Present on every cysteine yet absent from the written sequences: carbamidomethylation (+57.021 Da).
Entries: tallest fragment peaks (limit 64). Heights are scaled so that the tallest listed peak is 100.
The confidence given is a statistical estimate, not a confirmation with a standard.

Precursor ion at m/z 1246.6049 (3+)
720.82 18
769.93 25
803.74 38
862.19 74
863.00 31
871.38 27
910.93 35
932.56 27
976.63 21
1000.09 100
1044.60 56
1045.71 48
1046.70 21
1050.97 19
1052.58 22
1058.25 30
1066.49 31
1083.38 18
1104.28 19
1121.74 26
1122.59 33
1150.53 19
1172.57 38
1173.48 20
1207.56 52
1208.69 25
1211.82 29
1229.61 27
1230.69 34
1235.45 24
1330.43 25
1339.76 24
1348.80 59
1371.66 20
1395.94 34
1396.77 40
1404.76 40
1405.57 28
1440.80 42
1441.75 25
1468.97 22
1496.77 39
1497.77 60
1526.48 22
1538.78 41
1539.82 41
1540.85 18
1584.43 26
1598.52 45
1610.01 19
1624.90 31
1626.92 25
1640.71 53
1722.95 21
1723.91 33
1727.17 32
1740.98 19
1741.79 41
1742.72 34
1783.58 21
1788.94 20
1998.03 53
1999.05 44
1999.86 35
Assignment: LIHGGHTTDDYTGAVTTPIYQTSTYLQDDIGDLR - 90%
Modifications: none
Formula: C163H249N43O58
Precursor mass error: +1.9 ppm
Cleavages seen: 9 of 33
Taxon: Staphylococcus aureus
Order not fixed by the main ion series: L1-D9, D10-A14, P18-Y20, S23-T24, L26-R34
Marked peaks:
720.82 18 ?
769.93 25 b15++
803.74 38 ?
862.19 74 b17-H2O++
863.00 31 ?
871.38 27 b17++
910.93 35 ?
932.56 27 b9+
976.63 21 ?
1000.09 100 ?
1044.60 56 y9+
1045.71 48 ?
1046.70 21 ?
1050.97 19 ?
1052.58 22 ?
1058.25 30 ?
1066.49 31 ?
1083.38 18 ?
1104.28 19 ?
1121.74 26 b21++
1122.59 33 ?
1150.53 19 y20++
1172.57 38 b22++
1173.48 20 ?
1207.56 52 y10+
1208.69 25 y10+ iso1
1211.82 29 ?
1229.61 27 ?
1230.69 34 ?
1235.45 24 ?
1330.43 25 ?
1339.76 24 ?
1348.80 59 ?
1371.66 20 ?
1395.94 34 ?
1396.77 40 ?
1404.76 40 ?
1405.57 28 ?
1440.80 42 ?
1441.75 25 ?
1468.97 22 ?
1496.77 39 y13+
1497.77 60 ?
1526.48 22 ?
1538.78 41 b15+
1539.82 41 b15+ iso1
1540.85 18 ?
1584.43 26 ?
1598.52 45 ?
1610.01 19 ?
1624.90 31 y14+
1626.92 25 ?
1640.71 53 ?
1722.95 21 b17-H2O+
1723.91 33 ?
1727.17 32 ?
1740.98 19 b17+
1741.79 41 ?
1742.72 34 ?
1783.58 21 ?
1788.94 20 ?
1998.03 53 y17+
1999.05 44 y17+ iso1
1999.86 35 ?

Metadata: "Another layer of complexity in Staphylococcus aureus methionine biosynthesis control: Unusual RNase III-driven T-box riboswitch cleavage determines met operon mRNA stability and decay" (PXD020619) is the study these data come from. The sample material stems from Staphylococcus aureus subsp. aureus str. Newman. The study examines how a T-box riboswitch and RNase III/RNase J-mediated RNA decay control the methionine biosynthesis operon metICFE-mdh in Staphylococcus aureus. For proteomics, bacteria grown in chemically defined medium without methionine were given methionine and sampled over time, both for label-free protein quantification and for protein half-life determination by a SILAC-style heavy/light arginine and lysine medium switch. The sample: strain: Newman; material: cells; medium: chemically defined medium without methionine; treatment: methionine addition after methionine deprivation; dose: 10 mM methionine; time: 60 min after methionine addition; method: Orbitrap Elite, label-free. The digest was prepared with trypsin. How were the ions fragmented? By CID. Fragment tolerance: 0.5 m/z.